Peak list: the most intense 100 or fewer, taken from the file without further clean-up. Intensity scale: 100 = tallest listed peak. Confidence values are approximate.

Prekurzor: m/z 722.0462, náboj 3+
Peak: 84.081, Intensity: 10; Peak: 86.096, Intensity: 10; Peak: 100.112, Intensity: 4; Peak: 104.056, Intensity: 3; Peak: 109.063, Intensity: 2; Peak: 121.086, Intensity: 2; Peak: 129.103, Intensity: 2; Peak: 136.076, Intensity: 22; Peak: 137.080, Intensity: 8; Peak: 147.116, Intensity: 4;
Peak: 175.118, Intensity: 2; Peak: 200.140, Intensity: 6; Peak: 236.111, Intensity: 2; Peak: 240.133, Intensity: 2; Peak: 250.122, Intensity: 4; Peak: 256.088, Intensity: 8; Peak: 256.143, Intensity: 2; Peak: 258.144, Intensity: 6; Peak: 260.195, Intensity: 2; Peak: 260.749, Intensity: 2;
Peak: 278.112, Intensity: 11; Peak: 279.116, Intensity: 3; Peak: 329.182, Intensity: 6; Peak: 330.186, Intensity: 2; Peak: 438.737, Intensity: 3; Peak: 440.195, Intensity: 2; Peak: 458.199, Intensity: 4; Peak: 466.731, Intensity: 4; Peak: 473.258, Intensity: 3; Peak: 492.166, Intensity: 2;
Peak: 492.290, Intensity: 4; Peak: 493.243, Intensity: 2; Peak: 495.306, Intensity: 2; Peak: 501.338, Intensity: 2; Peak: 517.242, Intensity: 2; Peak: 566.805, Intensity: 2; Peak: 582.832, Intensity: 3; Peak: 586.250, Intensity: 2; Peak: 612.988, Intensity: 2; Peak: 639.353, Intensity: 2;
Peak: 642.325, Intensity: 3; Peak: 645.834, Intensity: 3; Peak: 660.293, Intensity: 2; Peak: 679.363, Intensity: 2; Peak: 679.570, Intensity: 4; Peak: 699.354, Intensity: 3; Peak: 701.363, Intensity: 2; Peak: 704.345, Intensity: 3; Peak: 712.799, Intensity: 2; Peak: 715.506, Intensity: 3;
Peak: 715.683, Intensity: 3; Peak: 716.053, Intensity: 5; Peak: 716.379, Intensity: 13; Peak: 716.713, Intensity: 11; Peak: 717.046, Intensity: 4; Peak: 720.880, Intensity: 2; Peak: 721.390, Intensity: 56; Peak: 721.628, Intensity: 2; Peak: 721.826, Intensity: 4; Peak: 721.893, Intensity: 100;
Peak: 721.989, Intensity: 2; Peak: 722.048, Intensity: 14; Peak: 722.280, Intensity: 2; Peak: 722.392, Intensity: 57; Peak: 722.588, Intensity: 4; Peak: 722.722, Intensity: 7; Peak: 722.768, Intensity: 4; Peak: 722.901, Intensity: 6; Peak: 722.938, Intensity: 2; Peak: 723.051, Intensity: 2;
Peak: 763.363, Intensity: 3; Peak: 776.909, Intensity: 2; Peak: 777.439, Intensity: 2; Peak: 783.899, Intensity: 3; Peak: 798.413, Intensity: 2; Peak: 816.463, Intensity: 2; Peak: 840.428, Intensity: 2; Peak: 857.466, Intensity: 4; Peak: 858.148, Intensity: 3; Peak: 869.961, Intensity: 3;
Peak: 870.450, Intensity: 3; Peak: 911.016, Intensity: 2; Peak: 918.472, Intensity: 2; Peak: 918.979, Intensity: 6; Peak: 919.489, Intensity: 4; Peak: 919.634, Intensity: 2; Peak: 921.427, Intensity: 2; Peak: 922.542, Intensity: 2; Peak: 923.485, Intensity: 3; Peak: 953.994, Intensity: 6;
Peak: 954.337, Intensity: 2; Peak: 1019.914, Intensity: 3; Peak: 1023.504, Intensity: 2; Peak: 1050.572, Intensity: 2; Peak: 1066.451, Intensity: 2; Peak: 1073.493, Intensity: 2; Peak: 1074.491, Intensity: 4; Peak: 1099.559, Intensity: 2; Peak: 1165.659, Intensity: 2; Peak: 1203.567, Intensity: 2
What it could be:
1. EKAPWSSLSIEEKVELYR - probable
Chemical formula: C98H154N24O31 | Calculated monoisotopic mass: 2163.1212 Da | Precursor mass error: -2.0 ppm | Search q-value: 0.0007 | Protein: Cytochrome c oxidase subunit 4 isoform 1, mitochondrial (COX4I1, F6ZKC8) | Protein's organism: Equus caballus
Peak assignments:
immonium K-NH3 84.081
immonium L/I 86.096
immonium Y 136.076
y1 175.118
b2-H2O 240.133
b2 258.144
b3 329.182
b3 13C 330.186
internal PWSS 458.199
y5 679.363
b6 699.354
precursor-H2O(3+) 716.053
precursor-NH3(3+) 716.379
precursor-NH3(3+) 13C 716.713
precursor-NH3(3+) 13C2 717.046
precursor(3+) 722.048
y13(2+) 776.909
b14-H2O(2+) 783.899
y14(2+) 869.961
y15(2+) 918.472
y16(2+) 953.994
b10 1099.559

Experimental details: The sample analysed here came from Equus caballus. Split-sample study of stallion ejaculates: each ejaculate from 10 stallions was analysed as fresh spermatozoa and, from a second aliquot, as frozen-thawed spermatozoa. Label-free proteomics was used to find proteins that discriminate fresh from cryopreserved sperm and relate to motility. The sample: material: spermatozoa; method: reversed-phase UHPLC, positive ESI, Q-TOF, auto MS/MS, label-free. Peptides were generated by digestion with trypsin. Fragmentation type: CID.